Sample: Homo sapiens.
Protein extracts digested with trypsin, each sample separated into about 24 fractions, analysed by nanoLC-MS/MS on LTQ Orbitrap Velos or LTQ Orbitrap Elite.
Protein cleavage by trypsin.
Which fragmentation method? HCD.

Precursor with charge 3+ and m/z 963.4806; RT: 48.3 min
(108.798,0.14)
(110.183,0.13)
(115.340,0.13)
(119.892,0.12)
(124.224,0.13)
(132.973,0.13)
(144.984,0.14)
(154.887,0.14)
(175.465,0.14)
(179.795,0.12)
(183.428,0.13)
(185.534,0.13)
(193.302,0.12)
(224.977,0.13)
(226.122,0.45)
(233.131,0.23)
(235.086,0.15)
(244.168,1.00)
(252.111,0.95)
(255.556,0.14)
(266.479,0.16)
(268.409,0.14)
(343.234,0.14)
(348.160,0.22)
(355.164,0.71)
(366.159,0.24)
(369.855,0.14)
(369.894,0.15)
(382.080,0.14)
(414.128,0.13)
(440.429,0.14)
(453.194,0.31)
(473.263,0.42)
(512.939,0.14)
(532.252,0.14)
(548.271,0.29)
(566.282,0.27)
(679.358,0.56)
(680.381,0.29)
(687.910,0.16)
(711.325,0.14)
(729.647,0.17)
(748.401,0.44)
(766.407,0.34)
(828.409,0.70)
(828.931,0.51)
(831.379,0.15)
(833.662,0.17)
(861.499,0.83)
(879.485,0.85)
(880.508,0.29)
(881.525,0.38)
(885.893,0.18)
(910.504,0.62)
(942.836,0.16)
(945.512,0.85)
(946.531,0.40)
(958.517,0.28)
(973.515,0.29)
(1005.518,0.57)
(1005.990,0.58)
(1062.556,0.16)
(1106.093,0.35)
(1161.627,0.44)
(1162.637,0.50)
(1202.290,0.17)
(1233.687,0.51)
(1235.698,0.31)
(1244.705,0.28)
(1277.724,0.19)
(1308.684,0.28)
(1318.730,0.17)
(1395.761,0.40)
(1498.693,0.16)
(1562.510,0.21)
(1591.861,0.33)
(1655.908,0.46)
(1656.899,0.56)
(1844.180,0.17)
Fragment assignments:
945.512	y8
473.263	y8++
828.409	y14++
252.111	b2
366.159	b3
453.194	b4
566.282	b5
679.358	b6
766.407	b7
879.485	b8
235.086	b2-NH3
548.271	b5-H2O
958.517	b9-H2O
Candidates: {"NHNSLLSLPQEPYSFSEPAQQAM[+15.9949]RK": 0.90}
PTMs: oxidation on M23 | Molecular formula: C125H194N36O41S | Calculated mass: 2887.3923 Da | Explained intensity: 26% | From protein: Lysosomal alpha-glucosidase (GAA, P10253) | Position in protein: 673-697